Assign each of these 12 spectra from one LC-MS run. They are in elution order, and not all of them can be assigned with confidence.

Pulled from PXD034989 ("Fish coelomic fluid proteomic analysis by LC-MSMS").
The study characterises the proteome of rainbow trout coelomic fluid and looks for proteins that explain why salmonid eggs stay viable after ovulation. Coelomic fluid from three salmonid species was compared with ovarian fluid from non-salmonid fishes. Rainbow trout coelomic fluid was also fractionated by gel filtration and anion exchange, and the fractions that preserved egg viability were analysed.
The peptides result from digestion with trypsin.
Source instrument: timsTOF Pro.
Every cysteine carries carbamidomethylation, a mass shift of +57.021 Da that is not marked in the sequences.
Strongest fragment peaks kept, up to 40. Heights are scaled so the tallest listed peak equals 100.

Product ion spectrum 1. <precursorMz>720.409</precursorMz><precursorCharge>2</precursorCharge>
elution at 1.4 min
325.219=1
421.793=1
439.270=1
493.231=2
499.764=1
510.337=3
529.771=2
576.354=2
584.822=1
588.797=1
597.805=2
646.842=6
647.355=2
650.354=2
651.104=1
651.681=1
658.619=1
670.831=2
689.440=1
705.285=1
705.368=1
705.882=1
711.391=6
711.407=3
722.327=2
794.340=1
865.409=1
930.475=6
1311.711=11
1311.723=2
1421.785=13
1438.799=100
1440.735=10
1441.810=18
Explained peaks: y8 (930.475), y12 (1311.711), b3 +KPV (325.219), b5 +GK (510.337), b12^2+ (647.355), parent-18^2+ (711.407)
Interpretation: KPVGKPIEVTEDK (fairly confident)

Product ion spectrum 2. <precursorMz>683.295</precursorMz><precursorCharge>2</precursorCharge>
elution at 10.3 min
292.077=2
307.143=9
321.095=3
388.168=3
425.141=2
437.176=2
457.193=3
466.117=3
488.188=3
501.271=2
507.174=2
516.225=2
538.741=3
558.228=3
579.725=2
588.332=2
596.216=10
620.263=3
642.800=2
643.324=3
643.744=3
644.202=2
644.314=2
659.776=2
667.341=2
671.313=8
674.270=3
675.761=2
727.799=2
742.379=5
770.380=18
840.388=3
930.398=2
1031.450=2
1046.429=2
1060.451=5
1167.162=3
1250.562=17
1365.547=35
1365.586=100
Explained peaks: y2 +CK (307.143), y4 +CE (596.216), y10 (1250.562), b5 (558.228), b6 +L (671.313), b7 +V (770.380), b8-17^2+ (457.193), a7 (742.379), parent (1365.586)
Interpretation: DRDGNLVCECK (confident)

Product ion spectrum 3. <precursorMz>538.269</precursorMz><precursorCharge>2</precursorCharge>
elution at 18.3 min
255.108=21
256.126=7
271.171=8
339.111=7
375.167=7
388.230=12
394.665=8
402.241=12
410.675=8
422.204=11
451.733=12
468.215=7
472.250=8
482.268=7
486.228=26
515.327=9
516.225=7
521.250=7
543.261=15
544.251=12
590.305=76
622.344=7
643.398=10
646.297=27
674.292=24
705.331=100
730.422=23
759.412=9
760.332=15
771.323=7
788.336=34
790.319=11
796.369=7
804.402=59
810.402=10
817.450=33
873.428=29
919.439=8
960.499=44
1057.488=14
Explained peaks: y3 +NIR (402.241), y5 +GM (590.305), y6 +D (705.331), y7 +V (804.402), y8 +R (960.499), b4 (486.228), b5 +G (543.261), b6 +M (674.292), b7 +N (788.336), b7^2+ (394.665), y2-17 (271.171), y8-17^2+ (472.250), b2-17 (255.108), b4-18 (468.215), b7-17 (771.323), a6 (646.297), a7 (760.332)
Interpretation: DRVDGMNIR (confident)

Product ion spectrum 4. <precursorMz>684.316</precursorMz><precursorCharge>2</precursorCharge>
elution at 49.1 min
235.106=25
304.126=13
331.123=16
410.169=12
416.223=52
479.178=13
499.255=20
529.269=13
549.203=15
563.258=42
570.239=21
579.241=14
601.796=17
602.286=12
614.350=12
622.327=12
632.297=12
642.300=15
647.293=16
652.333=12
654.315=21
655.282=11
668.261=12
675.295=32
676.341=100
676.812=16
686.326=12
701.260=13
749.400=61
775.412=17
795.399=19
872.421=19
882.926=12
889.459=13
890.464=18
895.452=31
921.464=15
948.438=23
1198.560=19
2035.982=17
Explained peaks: y4 (416.223), y5 +M(ox) (563.258), y6 +L (676.341), y7 +V (775.412), y8 +N (889.459), b4 (479.178), y8-17 (872.421), a2 (235.106), SEN internal (331.123)
Interpretation: DFSENVLM(ox)SPGR (fairly confident)

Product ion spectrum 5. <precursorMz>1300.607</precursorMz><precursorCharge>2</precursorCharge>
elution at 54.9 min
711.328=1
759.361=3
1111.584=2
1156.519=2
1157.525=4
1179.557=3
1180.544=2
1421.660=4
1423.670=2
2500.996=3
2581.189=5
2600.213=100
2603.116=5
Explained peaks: y6 (759.361), y10 (1156.519), y13 +PPA (1421.660), y13^2+ (711.328), b11 (1179.557), parent (2600.213)
Interpretation: YLSEVSLGQSDPPAPGENPQEETR (tentative)

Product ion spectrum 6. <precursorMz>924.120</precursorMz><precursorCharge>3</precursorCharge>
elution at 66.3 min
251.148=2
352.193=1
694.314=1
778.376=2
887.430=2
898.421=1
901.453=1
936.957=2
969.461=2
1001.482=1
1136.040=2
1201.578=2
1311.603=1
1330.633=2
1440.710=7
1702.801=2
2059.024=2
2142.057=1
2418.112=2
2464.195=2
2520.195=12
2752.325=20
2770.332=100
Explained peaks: y8 (1001.482), y13 (1440.710), y14^2+ +D (778.376), y15 +F (1702.801), y16^2+ +V (901.453), y17^2+ +A (936.957), y19 +SV (2059.024), y24 (2520.195), b2 +IH (251.148), b3 +T (352.193), b9 (898.421), b10 +A (969.461), b13 +VFD (1330.633), b24 (2464.195), y23-17^2+ (1201.578), b7-18 (694.314), parent (2770.332)
Interpretation: IHTSGSESVAVFDPVATAHDDTLLCK (fairly confident)

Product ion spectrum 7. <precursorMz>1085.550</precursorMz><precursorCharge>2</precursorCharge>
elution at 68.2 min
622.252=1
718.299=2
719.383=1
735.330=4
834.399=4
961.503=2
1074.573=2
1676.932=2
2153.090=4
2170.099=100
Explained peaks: y6 (719.383), y8 +NQ (961.503), y9 +L (1074.573), y14 (1676.932), b6 (622.252), b7 +L (735.330), b8 +V (834.399), b7-17 (718.299), parent (2170.099)
Interpretation: SGGEYQLVYVLNQDTIKDK (fairly confident)

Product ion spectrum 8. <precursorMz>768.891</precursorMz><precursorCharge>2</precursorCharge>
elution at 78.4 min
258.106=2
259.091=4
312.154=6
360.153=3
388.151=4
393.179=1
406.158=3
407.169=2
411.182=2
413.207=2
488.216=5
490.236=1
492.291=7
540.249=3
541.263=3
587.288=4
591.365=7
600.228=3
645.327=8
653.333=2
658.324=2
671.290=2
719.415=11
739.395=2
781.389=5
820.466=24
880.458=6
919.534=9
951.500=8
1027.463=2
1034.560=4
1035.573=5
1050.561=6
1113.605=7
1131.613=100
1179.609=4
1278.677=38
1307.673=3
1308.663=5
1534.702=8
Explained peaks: y4 (492.291), y5 +V (591.365), y6 +Q (719.415), y7 +T (820.466), y8 +V (919.534), y9 +D (1034.560), y10 +P (1131.613), y11 +F (1278.677), b2 +EE (259.091), b3 +F (406.158), y10-18 (1113.605), b3-18 (388.151), b5-18 (600.228), b9-18 (1027.463), PDV internal (312.154), FPD internal (360.153), PDVTQ internal (541.263)
Interpretation: EEFPDVTQVVFAR (confident)
Likely interfering peptide: MVQEVAVQLFMDK, charge 2, m/z 769.39; its peaks: y3 (393.179), b4 (488.216), y4 (540.249), b5 (587.288), y5 (653.333), b6 (658.324), y6 (781.389), y7 (880.458), y8 (951.500), y9 (1050.561), y10 (1179.609)

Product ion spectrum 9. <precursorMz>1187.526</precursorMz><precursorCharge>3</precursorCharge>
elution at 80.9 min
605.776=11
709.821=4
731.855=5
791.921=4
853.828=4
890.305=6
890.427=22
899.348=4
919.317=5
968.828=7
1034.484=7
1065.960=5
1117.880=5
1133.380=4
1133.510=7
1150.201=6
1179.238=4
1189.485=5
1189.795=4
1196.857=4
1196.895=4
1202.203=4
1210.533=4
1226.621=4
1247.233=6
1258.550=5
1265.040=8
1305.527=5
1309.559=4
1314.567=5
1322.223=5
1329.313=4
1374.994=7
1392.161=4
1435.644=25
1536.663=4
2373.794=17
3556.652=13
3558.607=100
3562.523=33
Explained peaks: y12 (1210.533), y12^2+ (605.776), y15 +GPA (1435.644), b10 (1034.484), y15-17^2+ (709.821)
Interpretation: TTGCSLSEVVDM(ox)DAEGNPVFGPAPGSDAFAAAM(ox)EK (tentative)

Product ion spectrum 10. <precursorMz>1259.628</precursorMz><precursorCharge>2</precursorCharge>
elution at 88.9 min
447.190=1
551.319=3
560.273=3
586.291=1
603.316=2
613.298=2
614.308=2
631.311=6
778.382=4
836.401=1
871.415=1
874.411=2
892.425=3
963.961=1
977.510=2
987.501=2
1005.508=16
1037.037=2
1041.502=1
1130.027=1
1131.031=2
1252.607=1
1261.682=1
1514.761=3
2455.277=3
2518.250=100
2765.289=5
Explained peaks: y4 (551.319), b4 (447.190), b5 +L (560.273), b6 +A (631.311), b7 +F (778.382), b9 +GG (892.425), b10 +L (1005.508), b6-18 (613.298), b9-18 (874.411), b10-18 (987.501), a6 (603.316), a10 (977.510), parent (2518.250)
Interpretation: EGM(ox)ILAFGGLPGDGVSYSSIQYLK (fairly confident)

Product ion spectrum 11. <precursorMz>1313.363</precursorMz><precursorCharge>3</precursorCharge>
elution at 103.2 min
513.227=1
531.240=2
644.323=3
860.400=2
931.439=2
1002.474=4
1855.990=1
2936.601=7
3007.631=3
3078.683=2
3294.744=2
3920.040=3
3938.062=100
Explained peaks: y16 (1855.990), y26 (2936.601), y27 +A (3007.631), y28 +A (3078.683), y30 +SE (3294.744), b5 (531.240), b6 +I (644.323), b8 +SE (860.400), b9 +A (931.439), b10 +A (1002.474), b5-18 (513.227), parent (3938.062)
Interpretation: ETNSVISEAAPVSIIEVLTEPVLEIVPNDPLIHEDR (tentative)

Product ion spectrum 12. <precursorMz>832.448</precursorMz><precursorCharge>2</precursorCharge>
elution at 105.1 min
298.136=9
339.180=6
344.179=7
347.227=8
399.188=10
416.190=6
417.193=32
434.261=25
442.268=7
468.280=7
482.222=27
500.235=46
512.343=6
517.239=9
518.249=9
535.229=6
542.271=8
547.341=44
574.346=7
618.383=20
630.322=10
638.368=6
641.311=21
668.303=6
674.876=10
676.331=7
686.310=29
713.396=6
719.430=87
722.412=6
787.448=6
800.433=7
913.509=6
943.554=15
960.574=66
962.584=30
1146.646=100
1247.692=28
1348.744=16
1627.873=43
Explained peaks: y3 +LSK (347.227), y4 +S (434.261), y5 +I (547.341), y6 +A (618.383), y7 +T (719.430), y9 +QI (960.574), y10 +W (1146.646), y11 +T (1247.692), y12 +T (1348.744), y12^2+ (674.876), b4 (417.193), b5 +T (518.249), y9-17 (943.554), y13-18^2+ (722.412), b3-18 (298.136), b4-18 (399.188), b5-18 (500.235), b6-18 (686.310), TWQ internal (416.190), TTWQ internal (517.239)
Interpretation: DSITTWQITAISLSK (confident)